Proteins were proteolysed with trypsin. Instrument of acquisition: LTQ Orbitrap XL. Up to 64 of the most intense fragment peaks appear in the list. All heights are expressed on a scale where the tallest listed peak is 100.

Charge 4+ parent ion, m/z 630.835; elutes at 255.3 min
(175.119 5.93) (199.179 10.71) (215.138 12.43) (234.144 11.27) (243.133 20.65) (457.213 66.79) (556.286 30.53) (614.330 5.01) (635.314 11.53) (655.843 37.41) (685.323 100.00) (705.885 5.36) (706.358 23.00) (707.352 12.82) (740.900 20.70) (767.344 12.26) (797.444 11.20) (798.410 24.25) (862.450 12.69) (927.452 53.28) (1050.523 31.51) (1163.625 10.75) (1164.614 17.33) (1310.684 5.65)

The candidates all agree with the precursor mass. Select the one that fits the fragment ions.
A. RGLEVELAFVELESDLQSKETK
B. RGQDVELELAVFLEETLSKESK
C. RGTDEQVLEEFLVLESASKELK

Choice B (RGQDVELELAVFLEETLSKESK). Per candidate, the matched b and y ions number 2 for A, 12 for B and 0 for C.

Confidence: good, 90%
Ions assigned:
- 685.32: b6
- 457.21: b4
- 927.45: b8
- 655.84: y11++
- 1050.52: y9
- 556.29: b5
- 798.41: b7
- 740.90: y13++
- 243.13: int. EL
- 215.14: int. TL
- 234.14: y2
- 797.44: y14++
- 1163.63: y10
- 1310.68: y11